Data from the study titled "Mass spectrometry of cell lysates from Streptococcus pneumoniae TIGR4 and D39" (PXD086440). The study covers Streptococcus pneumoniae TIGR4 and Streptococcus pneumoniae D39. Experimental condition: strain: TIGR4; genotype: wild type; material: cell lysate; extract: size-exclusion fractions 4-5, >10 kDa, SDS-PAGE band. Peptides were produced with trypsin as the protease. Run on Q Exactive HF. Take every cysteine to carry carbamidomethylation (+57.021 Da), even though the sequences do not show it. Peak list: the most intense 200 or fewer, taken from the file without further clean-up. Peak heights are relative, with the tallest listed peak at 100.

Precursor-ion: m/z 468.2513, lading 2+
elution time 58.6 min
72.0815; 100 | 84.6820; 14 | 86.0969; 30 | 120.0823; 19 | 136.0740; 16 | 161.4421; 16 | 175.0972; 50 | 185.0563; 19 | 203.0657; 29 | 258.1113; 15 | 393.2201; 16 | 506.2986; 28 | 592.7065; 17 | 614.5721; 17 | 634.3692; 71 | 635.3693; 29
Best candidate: DSVGAIFAR
Estimated confidence: 99%
Modified residues: none
Molecular formula: C41H66N12O13
Calculated monoisotopic mass: 934.4872 Da
Mass error: +0.9 ppm
Share of listed intensity explained: 70%
Order taken from the database: D1-S2, G4-A5, F7-R9
Labelled peaks:
y3 393.2201
y4 506.2986
y6 634.3692
b2 203.0657
b2-H2O 185.0563
imm(V) 72.0815
imm(L/I) 86.0969
imm(F) 120.0823
y6 M+1 635.3693